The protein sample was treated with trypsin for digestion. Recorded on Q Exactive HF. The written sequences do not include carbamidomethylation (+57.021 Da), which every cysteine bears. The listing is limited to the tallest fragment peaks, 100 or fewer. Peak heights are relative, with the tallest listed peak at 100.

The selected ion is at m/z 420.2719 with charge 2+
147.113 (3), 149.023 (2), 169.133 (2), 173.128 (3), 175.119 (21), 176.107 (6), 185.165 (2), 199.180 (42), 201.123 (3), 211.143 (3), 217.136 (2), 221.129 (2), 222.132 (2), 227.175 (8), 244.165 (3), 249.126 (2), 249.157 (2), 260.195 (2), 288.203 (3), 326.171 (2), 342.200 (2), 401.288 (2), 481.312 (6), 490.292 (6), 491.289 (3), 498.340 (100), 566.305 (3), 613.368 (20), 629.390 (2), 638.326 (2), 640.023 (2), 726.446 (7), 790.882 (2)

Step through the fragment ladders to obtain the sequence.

The precursor m/z of 420.2719 at charge 2+ translates to a neutral mass of 838.529 Da.

y-ion ladder, read starting at the C-terminus, from H2O plus a proton (19.018):
y1 175.119: +156.101 = R
y2 288.203: +113.084 = L/I
y3 401.288: +113.085 = L/I
y4 498.340: +97.052 = P
y5 613.368: +115.028 = D
y6 726.446: +113.078 = L/I
Remainder from the last y ion to MH+: 113.09 = L/I

With a proton (1.007) as the starting point, the b ladder from the N-terminus reads:
b2 227.175: +226.168 = maybe L/I + L/I
b3 342.200: +115.025 = D

It matches LLDPLLR, which is 838.528 Da by calculation. The ladders do not distinguish L from I.

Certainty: almost certain
Identified fragments: 175.12 (y1); 199.18 (a2); 211.14 (int. PL); 227.18 (b2); 288.20 (y2); 326.17 (int. LDP); 342.20 (b3); 401.29 (y3); 481.31 (y4-NH3); 498.34 (y4); 613.37 (y5); 726.45 (y6)